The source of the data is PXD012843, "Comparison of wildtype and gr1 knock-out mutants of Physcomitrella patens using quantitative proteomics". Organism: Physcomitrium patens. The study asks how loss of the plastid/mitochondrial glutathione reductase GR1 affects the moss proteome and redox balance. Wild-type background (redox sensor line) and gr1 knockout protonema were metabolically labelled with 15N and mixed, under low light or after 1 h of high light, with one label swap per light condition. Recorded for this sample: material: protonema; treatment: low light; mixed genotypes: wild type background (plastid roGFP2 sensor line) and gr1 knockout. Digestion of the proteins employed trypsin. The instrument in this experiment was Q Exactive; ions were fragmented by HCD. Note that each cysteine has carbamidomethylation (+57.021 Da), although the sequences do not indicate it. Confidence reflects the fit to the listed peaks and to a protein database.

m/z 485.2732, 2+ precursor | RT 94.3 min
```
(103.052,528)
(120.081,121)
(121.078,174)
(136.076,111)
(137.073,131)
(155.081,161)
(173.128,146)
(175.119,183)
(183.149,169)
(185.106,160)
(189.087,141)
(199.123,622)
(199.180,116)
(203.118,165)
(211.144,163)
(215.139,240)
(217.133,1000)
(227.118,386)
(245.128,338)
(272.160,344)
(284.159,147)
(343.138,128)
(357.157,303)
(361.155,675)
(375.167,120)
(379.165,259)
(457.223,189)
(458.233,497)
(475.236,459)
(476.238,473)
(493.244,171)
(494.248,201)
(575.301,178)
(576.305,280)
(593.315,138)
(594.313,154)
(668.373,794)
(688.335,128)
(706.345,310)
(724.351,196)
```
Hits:
  TSLPLPEGR: 98%
Modified residues: none; Elemental formula: C42H72N12O14; Monoisotopic mass: 968.5291 Da; Precursor error: +2.8 ppm; Matched intensity: 16%; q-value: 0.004
What each peak is:
  175.119 y1
  189.087 b2
  284.159 b3-H2O
  458.233 y4
  668.373 y6